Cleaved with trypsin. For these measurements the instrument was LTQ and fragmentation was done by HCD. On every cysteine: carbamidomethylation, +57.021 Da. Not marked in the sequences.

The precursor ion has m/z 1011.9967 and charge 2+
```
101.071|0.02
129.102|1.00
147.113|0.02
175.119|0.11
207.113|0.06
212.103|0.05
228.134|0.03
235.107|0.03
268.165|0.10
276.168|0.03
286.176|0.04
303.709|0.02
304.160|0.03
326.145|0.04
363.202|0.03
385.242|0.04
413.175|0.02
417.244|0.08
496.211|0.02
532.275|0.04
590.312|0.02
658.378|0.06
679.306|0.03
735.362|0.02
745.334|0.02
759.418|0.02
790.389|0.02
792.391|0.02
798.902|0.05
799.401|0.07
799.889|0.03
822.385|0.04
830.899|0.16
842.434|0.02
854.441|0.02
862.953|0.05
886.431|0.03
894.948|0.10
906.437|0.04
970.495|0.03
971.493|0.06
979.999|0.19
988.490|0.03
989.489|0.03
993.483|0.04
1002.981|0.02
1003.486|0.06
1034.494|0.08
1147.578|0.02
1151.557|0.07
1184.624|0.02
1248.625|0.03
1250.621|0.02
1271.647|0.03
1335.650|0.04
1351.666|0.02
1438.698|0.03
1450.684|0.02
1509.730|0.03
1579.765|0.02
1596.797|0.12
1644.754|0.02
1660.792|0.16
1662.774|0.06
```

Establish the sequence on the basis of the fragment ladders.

A precursor at m/z 1011.9967 with charge 2+ means a neutral mass of 2021.979 Da.

y ions: C-terminus first, starting mass water plus a proton (19.018):
y1 175.119: +156.101 = R
y2 304.160: +129.041 = E
y3 417.244: +113.084 = L/I
y4 532.275: +115.031 = D
y5 679.306: +147.031 = M(+15.99)
y6 792.391: +113.085 = L/I
y7 906.437: +114.046 = N
y8 1034.494: +128.057 = Q
y9 1147.578: +113.084 = L/I
y10 1248.625: +101.047 = T
y11 1335.650: +87.025 = S
y 1660.792: +325.142 = a gap, not read here
The gap from the last y ion to the whole peptide (MH+) is 362.19, which corresponds to a gap, not read here

Take a proton (1.007) as the start and read the b series from the N-terminus:
b2 235.107: +234.100 = possibly A + Y, or F + S, or H + P
b3 363.202: +128.095 = K

Together the steps give [234.100]K[325.142]STLQNLM[Oxidation]DLER, with each open stretch written as its mass. I and L are not distinguished.

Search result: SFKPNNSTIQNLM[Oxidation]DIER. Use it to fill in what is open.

234.100 Da is SF, whose residues add up to 234.100.
325.142 Da is PNN, whose residues add up to 325.139.
The peptide's calculated mass is 2021.984 Da.

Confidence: 99%
Ion assignments: 101.071 = imm(Q), 175.119 = y1, 207.113 = a2, 235.107 = b2, 304.160 = y2, 326.145 = int(PNN), 363.202 = b3, 413.175 = int(PNNS), 417.244 = y3, 532.275 = y4, 679.306 = y5, 792.391 = y6, 798.902 = y14-CH4SO(2+), 799.401 = y14-CH4SO(2+) iso1, 822.385 = y14-NH3(2+), 830.899 = y14(2+), 842.434 = y7-CH4SO, 862.953 = y15-CH4SO(2+), 886.431 = y15-NH3(2+), 894.948 = y15(2+), 906.437 = y7, 970.495 = y8-CH4SO, 971.493 = b9-H2O, 979.999 = precursor-CH4SO(2+), 1003.486 = precursor-NH3(2+), 1034.494 = y8, 1147.578 = y9, 1184.624 = y10-CH4SO, 1248.625 = y10, 1335.650 = y11, 1596.797 = y14-CH4SO, 1660.792 = y14